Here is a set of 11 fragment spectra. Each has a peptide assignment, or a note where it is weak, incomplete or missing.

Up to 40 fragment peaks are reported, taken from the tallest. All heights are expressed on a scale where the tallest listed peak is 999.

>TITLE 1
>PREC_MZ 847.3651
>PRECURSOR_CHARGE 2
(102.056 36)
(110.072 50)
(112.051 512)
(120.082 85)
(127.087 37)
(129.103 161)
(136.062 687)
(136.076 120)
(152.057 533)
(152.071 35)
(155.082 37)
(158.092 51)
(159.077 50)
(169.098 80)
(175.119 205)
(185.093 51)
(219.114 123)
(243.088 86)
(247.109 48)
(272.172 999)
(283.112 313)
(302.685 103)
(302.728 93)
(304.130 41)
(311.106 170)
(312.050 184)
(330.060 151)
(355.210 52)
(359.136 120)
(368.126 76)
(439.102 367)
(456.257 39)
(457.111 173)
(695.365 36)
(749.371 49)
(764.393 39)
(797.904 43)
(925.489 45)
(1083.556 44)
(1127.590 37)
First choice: M[Oxidation]YGTGTGAQTGVTT[Phospho]PR
Estimated confidence: 85%
Other possibilities: none close
Explained peaks: y1 (175.12), y2 (272.17), b2 (311.11), b3 (368.13), y1-NH3 (158.09), y3-H3PO4 (355.21), y4-H3PO4 (456.26), y12-H3PO4 (1127.59), b2-CH4SO (247.11), b3-CH4SO (304.13), a2 (283.11), Y immonium (136.08)

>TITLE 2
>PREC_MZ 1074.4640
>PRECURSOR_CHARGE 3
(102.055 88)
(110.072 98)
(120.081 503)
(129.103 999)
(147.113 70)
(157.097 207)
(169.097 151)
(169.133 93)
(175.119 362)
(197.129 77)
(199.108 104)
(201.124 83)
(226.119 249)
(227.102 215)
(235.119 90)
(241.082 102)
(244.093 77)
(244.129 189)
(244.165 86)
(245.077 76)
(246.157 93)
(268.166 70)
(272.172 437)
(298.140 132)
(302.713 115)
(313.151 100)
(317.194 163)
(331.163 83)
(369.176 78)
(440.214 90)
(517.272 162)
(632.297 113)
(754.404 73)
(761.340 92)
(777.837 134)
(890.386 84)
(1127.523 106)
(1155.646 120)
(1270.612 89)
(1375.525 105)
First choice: GVSDKPVAPEEMSPHPDDT[Phospho]PAPLFSTS[Phospho]PR
Estimated confidence: 25%
Other possibilities: GVSDKPVAPEEMS[Phospho]PHPDDTPAPLFSTS[Phospho]PR, 15%; GVSDKPVAPEEMSPHPDDTPAPLFS[Phospho]TS[Phospho]PR, 10%
Explained peaks for the first candidate: y1 (175.12), y2 (272.17), b2 (157.10), b3 (244.13), b8 (754.40), b3-H2O (226.12), a2 (129.10), AP internal (169.10), PV-CO internal (169.13), PV internal (197.13), PE-CO internal (199.11), PE internal (227.10), PH internal (235.12), PVA internal (268.17), APE internal (298.14), SDK-H2O internal (313.15), SDK internal (331.16), E immonium (102.06), H immonium (110.07), F immonium (120.08)

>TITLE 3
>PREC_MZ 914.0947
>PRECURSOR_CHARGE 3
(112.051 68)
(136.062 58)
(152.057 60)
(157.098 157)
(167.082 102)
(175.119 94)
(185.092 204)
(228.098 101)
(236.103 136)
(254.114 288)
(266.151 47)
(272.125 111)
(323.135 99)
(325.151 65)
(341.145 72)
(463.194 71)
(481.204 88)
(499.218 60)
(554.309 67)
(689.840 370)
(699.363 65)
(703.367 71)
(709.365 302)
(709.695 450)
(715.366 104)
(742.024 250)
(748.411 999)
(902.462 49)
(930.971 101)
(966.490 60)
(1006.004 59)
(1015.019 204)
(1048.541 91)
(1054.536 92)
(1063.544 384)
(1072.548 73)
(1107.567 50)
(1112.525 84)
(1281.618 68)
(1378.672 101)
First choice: ASSPSSPPAGGSTGVSSARPSS[Phospho]PPPPGGAR
Estimated confidence: 45%
Other possibilities: ASSPSSPPAGGSTGVSSARPS[Phospho]SPPPPGGAR, 10%; ASSPSSPPAGGSTGVS[Phospho]SARPSSPPPPGGAR, 10%; ASSPSSPPAGGSTGVSS[Phospho]ARPSSPPPPGGAR, 10%
Explained peaks for the first candidate: y1 (175.12), y6 (554.31), y8 (748.41), y24 2+ (1112.53), y20-H3PO4 2+ (902.46), y21-H3PO4 2+ (930.97), y22-H3PO4 2+ (966.49), y23-H3PO4 2+ (1015.02), y24-H3PO4 2+ (1063.54), b3-H2O (228.10), b4-H2O (325.15), b6-H2O (499.22), SSP-H2O internal (254.11), PPA internal (266.15), SSP internal (272.13)

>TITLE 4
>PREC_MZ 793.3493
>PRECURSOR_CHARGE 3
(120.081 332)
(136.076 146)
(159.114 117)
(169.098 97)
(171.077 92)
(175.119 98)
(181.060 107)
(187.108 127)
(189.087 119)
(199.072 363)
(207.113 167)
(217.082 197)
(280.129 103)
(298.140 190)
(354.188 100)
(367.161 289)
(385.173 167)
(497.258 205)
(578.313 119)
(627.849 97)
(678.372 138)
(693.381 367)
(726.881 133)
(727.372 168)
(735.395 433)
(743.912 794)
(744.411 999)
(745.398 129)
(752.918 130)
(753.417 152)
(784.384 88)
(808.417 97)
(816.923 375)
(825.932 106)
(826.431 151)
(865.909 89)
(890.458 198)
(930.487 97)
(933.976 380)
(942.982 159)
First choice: ESVSFYNT[Phospho]VSRPAS[Phospho]PVGGHRA
Estimated confidence: 35%
Other possibilities: ESVSFYNTVS[Phospho]RPAS[Phospho]PVGGHRA, 25%; ESVSFY[Phospho]NTVSRPAS[Phospho]PVGGHRA, 15%; ES[Phospho]VSFYNTVSRPAS[Phospho]PVGGHRA, 5%
Explained peaks for the first candidate: y5 (497.26), y7 (693.38), b2 (217.08), y10-H3PO4 (930.49), y15-H3PO4 2+ (784.38), y16-H3PO4 2+ (865.91), b2-H2O (199.07), b3-H2O (298.14), b4-H2O (385.17), a2 (189.09), F immonium (120.08), Y immonium (136.08)

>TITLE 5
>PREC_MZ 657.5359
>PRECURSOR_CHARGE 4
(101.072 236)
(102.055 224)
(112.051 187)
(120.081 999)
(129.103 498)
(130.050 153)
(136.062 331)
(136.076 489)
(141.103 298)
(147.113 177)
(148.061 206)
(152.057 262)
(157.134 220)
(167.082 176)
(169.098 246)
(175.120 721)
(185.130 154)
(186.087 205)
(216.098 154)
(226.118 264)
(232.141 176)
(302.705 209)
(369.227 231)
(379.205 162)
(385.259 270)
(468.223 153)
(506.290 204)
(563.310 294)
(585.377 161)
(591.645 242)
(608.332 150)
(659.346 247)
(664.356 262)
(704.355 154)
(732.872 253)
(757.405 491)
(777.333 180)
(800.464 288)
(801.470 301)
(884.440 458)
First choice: S[Phospho]RT[Phospho]PM[Oxidation]TGQGAPAGGQGIGYTGPPHR
Estimated confidence: 50%
Other possibilities: SRT[Phospho]PM[Oxidation]T[Phospho]GQGAPAGGQGIGYTGPPHR, 25%; S[Phospho]RTPM[Oxidation]T[Phospho]GQGAPAGGQGIGYTGPPHR, 10%
Explained peaks for the first candidate: y1 (175.12), y4 (506.29), y5 (563.31), y6 (664.36), y8 (884.44), y15 2+ (732.87), AGG internal (186.09), GAP internal (226.12), PAGGQG internal (468.22), Q immonium (101.07), Y immonium (136.08)

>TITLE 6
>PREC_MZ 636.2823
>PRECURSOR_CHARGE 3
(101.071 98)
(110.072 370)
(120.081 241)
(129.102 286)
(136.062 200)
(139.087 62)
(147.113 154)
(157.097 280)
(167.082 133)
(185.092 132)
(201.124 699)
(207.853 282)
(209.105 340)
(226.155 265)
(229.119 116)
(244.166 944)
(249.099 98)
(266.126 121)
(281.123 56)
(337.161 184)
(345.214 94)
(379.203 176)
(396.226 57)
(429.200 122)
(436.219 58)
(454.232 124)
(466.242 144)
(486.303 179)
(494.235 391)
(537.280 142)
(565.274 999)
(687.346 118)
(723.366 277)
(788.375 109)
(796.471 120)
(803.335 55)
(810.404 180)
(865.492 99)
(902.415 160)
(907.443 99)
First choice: DIQHAPGS[Phospho]NPSSGFSTPK
Estimated confidence: 99%
Other possibilities: none close
Explained peaks: y1 (147.11), y2 (244.17), y3 (345.21), y7 (723.37), y8 (810.40), y9 (907.44), y9 2+ (454.23), b2 (229.12), b4 (494.24), b5 (565.27), y1-H2O (129.10), y2-H2O (226.16), b8-H3PO4 (788.38), b9-H3PO4 (902.42), a2 (201.12), a4 (466.24), a5 (537.28), PS-CO internal (157.10), PS-H2O internal (167.08), PS internal (185.09), HA internal (209.11), QH internal (266.13), QHA internal (337.16), Q immonium (101.07), H immonium (110.07), F immonium (120.08)

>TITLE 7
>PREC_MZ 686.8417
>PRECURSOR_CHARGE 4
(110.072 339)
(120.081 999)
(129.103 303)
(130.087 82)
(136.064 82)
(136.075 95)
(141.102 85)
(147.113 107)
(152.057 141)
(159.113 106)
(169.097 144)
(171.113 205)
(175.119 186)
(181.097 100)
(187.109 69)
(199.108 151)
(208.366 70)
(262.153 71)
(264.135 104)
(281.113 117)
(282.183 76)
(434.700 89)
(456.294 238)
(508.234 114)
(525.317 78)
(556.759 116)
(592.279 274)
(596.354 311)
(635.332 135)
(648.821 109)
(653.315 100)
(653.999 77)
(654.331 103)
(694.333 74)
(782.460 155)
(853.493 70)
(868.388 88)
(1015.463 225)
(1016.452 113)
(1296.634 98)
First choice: SVHDRDSAFPALPTPTTASVAS[Phospho]PLAR
Estimated confidence: 90%
Other possibilities: none close
Explained peaks: y1 (175.12), y4 (456.29), y6 (694.33), b2 (187.11), b8 (868.39), b8 2+ (434.70), b9 (1015.46), b9 2+ (508.23), b10 2+ (556.76), b11 2+ (592.28), b12 (1296.63), b12 2+ (648.82), y5-H3PO4 (525.32), y6-H3PO4 (596.35), y8-H3PO4 (782.46), y9-H3PO4 (853.49), b2-H2O (169.10), a2 (159.11), VA internal (171.11), PT-H2O internal (181.10), PT internal (199.11), PAL internal (282.18), H immonium (110.07), F immonium (120.08)

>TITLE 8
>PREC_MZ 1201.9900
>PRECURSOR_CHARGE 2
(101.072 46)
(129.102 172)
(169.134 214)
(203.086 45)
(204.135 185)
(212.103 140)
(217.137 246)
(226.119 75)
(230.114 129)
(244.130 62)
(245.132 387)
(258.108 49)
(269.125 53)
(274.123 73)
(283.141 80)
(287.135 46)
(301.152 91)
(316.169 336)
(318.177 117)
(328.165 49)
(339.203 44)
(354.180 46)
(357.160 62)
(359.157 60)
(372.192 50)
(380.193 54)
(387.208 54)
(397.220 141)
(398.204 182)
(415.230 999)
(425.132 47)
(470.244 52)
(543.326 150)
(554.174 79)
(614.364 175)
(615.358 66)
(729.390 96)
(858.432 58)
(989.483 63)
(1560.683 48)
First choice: LMAATQEES[Phospho]DEEMEDAKPNGK
Estimated confidence: 75%
Other possibilities: LMAAT[Phospho]QEESDEEMEDAKPNGK, 25%
Explained peaks for the first candidate: y2 (204.14), y3 (318.18), y4 (415.23), y5 (543.33), y6 (614.36), y7 (729.39), y8 (858.43), b2 (245.13), b3 (316.17), b4 (387.21), y1-H2O (129.10), y3-NH3 (301.15), y4-H2O (397.22), y4-NH3 (398.20), b5-H2O (470.24), a2 (217.14), MA internal (203.09), PN internal (212.10), AAT-H2O internal (226.12), TQ internal (230.11), AAT internal (244.13), QE internal (258.11), PNG internal (269.13), MAA internal (274.12), TQE internal (359.16), Q immonium (101.07)

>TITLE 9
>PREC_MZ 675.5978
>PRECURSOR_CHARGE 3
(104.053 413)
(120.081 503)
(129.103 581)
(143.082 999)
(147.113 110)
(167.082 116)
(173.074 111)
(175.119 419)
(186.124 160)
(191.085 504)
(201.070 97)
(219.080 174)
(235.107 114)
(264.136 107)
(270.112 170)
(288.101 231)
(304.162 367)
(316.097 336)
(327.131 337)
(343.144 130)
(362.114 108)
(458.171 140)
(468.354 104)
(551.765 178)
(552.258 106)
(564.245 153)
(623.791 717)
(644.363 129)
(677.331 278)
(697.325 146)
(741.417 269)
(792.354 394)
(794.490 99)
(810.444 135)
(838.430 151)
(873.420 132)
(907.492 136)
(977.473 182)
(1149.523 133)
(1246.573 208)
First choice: SMS[Phospho]MDFPGDGKDLMEER
Estimated confidence: 85%
Other possibilities: S[Phospho]MSMDFPGDGKDLMEER, 15%
Explained peaks for the first candidate: y1 (175.12), y2 (304.16), y4 (564.25), y5 (677.33), y6 (792.35), y8 (977.47), y10 (1149.52), y11 (1246.57), y11 2+ (623.79), y12 2+ (697.33), b2 (219.08), b2-H2O (201.07), b3-H3PO4 (288.10), a2 (191.09), GK internal (186.12), PGDG internal (327.13), M immonium (104.05), F immonium (120.08)

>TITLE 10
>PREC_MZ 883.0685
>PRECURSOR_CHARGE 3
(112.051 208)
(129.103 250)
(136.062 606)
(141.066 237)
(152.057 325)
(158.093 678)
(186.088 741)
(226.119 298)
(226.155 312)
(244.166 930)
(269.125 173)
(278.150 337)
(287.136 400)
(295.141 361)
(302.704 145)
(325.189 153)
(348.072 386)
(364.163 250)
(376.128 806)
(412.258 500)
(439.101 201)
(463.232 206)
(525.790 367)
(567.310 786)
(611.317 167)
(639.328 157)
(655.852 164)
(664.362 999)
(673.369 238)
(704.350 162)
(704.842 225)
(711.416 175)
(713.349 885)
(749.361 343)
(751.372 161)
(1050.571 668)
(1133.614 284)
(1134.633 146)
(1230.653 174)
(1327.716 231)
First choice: NATSS[Phospho]PQVTNAAPPT[Phospho]PNQGNKPAPK
Estimated confidence: 65%
Other possibilities: NATSSPQVT[Phospho]NAAPPT[Phospho]PNQGNKPAPK, 10%; NATS[Phospho]SPQVTNAAPPT[Phospho]PNQGNKPAPK, 10%
Explained peaks for the first candidate: y2 (244.17), y4 (412.26), y7 (711.42), y10 (1050.57), y10 2+ (525.79), y13 2+ (713.35), b2 (186.09), b3 (287.14), y1-H2O (129.10), y2-H2O (226.16), y11-H3PO4 (1133.61), y11-H3PO4 2+ (567.31), y12-H3PO4 (1230.65), y13-H3PO4 (1327.72), y13-H3PO4 2+ (664.36), y13-H2O 2+ (704.35), y13-NH3 2+ (704.84), b3-H2O (269.13), a2 (158.09), PQ internal (226.12), PQV internal (325.19), PPT[Phospho] internal (376.13), PQVTNA internal (611.32)

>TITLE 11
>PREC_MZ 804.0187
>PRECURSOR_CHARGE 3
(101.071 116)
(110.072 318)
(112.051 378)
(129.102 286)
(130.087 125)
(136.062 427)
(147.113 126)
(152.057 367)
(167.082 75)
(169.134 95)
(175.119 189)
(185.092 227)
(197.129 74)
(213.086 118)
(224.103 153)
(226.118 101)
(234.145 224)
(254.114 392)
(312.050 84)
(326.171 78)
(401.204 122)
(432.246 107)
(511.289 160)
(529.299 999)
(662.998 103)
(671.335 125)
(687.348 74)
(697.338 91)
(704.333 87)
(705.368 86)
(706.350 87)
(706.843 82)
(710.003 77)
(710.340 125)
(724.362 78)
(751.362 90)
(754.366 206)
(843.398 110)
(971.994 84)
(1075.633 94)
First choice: SPS[Phospho]PVRSPVSSSGGHNTS[Phospho]PPTSK
Estimated confidence: 35%
Other possibilities: SPS[Phospho]PVRS[Phospho]PVSSSGGHNTSPPTSK, 10%; SPSPVRS[Phospho]PVSSSGGHNTS[Phospho]PPTSK, 10%; S[Phospho]PSPVRSPVSSSGGHNTS[Phospho]PPTSK, 5%
Explained peaks for the first candidate: y1 (147.11), y2 (234.15), y4 (432.25), y5 (529.30), b2 (185.09), y1-H2O (129.10), y1-NH3 (130.09), y5-H2O (511.29), b2-H2O (167.08), b3-H3PO4 (254.11), H immonium (110.07)

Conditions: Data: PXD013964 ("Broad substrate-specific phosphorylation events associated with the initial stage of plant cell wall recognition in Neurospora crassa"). The origin of the sample is Neurospora crassa. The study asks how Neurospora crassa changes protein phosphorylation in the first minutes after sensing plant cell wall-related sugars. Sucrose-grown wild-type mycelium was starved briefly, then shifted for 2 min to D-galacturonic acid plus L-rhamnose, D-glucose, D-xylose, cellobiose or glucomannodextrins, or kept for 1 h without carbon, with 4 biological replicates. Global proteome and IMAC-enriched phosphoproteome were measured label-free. The digesting enzyme was trypsin. Which instrument? Q Exactive.